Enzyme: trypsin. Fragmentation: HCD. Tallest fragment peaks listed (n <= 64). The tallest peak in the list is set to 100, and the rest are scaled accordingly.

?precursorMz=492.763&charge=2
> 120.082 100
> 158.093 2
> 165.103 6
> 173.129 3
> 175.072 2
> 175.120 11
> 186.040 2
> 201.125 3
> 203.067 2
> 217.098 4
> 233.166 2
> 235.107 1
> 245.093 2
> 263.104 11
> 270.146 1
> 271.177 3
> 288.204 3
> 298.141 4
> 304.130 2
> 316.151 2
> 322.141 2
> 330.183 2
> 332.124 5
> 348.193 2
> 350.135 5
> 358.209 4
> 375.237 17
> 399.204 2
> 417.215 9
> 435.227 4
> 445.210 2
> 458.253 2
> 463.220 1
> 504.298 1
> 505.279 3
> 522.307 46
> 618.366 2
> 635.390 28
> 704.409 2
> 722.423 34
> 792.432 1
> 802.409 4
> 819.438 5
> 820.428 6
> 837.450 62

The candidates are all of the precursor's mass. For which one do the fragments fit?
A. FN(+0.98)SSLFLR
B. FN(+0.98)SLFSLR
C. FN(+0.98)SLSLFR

The answer is FN(+0.98)SLFSLR, option B.

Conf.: firm, 99%
Peak assignments:
  120.082 F immonium
  158.093 y_1-NH3
  173.129 int SL-CO
  175.072 int N(+0.98)S-CO
  175.120 y_1
  201.125 int SL
  203.067 int N(+0.98)S
  235.107 a_2
  245.093 b_2-H2O
  263.104 b_2
  271.177 y_2-NH3
  288.204 y_2
  298.141 int N(+0.98)SL-H2O
  316.151 int N(+0.98)SL
  322.141 a_3
  330.183 int SLF-H2O
  332.124 b_3-H2O
  348.193 int SLF
  350.135 b_3
  358.209 y_3-NH3
  375.237 y_3
  435.227 a_4
  445.210 b_4-H2O
  463.220 b_4
  504.298 y_4-H2O
  505.279 y_4-NH3
  522.307 y_4
  618.366 y_5-NH3
  635.390 y_5
  704.409 y_6-H2O
  722.423 y_6
  819.438 y_7-H2O
  820.428 y_7-NH3
  837.450 y_7